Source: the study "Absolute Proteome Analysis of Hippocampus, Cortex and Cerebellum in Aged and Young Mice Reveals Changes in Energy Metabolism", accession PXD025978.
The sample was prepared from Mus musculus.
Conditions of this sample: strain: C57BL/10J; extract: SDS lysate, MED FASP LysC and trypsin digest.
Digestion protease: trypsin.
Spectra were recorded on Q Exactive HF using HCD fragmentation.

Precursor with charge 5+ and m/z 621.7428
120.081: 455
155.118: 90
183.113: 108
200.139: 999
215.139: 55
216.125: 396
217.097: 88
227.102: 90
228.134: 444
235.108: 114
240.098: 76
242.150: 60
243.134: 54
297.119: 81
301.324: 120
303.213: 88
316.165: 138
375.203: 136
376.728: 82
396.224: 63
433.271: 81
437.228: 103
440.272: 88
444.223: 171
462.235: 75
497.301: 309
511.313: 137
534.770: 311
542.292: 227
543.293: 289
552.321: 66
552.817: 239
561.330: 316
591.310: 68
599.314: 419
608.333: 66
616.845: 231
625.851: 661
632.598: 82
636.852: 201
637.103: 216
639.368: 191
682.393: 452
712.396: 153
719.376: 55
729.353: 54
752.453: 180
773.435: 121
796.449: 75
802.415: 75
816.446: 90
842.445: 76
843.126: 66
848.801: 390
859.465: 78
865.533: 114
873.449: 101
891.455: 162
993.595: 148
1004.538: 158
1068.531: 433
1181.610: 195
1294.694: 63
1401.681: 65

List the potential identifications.
NIFSVPEIVRETQDLIEQGALLQAHRK 99%

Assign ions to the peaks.
y2 (303.21), y3 (440.27), y4 (511.31), y5 (639.37), y6 (752.45), y6^2+ (376.73), y7 (865.53), y7^2+ (433.27), y9 (993.60), y9^2+ (497.30), y10^2+ (561.33), y11^2+ (625.85), y12^2+ (682.39), y14^2+ (796.45), y20^3+ (773.44), y21^3+ (816.45), y22^3+ (848.80), b2 (228.13), b3 (375.20), b4 (462.24), y10-NH3^2+ (552.82), y11-H2O^2+ (616.85), b4-H2O (444.22), b5-H2O (543.29), a2 (200.14), internal-EI-CO (215.14), internal-FS-H2O (217.10), internal-PE (227.10), internal-FS (235.11), internal-LQ (242.15), internal-EI (243.13), imm. F (120.08)